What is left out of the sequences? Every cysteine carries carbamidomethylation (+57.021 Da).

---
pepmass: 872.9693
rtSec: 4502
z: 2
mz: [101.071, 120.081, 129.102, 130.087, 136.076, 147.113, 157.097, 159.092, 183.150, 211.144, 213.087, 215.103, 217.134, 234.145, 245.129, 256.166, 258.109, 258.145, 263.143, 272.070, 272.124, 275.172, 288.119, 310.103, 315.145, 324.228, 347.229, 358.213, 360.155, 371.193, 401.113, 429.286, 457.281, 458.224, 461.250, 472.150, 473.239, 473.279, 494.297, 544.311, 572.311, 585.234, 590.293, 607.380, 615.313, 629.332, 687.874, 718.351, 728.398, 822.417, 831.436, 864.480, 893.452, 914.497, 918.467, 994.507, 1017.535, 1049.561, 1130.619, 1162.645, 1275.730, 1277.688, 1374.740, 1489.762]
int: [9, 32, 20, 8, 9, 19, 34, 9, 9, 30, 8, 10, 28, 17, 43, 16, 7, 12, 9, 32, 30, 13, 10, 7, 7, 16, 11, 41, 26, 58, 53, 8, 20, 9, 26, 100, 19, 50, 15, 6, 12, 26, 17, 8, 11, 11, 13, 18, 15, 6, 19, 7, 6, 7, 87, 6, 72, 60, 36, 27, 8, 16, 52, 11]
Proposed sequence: VGVDPFLVSLQEWQK 99%
Formula: C82H125N19O23
Error: +2.6 ppm
Share of listed intensity explained: 62%
Bond coverage: 13 of 14
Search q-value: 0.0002
Source protein: Xaa-Pro aminopeptidase 1-like (LOC116292260, A0A6P8HRT1)
Order not fixed by the main ion series: V1-G2
Ion assignments: 101.071 imm. Q, 120.081 imm. F, 129.102 a2, 130.087 y1-NH3, 147.113 y1, 157.097 b2, 159.092 imm. W, 213.087 int. DP, 215.103 int. VD, 217.134 int. PF-CO, 245.129 int. PF, 256.166 b3, 258.109 int. QE, 258.145 y2-NH3, 272.124 int. GVD, 275.172 y2, 315.145 int. WQ, 358.213 int. PFL, 360.155 int. DPF, 371.193 b4, 457.281 int. PFLV, 458.224 int. SLQE, 461.250 y3, 473.239 int. DPFL, 544.311 int. PFLVS, 590.293 y4, 615.313 b6, 687.874 y11²⁺, 718.351 y5, 728.398 b7, 831.436 y6, 914.497 b9, 918.467 y7, 1017.535 y8, 1130.619 y9, 1277.688 y10, 1374.740 y11, 1489.762 y12

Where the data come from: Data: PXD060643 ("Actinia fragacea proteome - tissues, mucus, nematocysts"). Derived from Actinia fragacea. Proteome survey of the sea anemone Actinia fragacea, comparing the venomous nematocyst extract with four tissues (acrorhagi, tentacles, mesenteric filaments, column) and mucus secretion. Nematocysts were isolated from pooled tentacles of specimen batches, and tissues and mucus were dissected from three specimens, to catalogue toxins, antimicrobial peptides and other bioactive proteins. The sample: extract: SDT buffer protein extract, trypsin digest. Proteolysis: trypsin. Instrument = Q Exactive HF; fragmentation = HCD.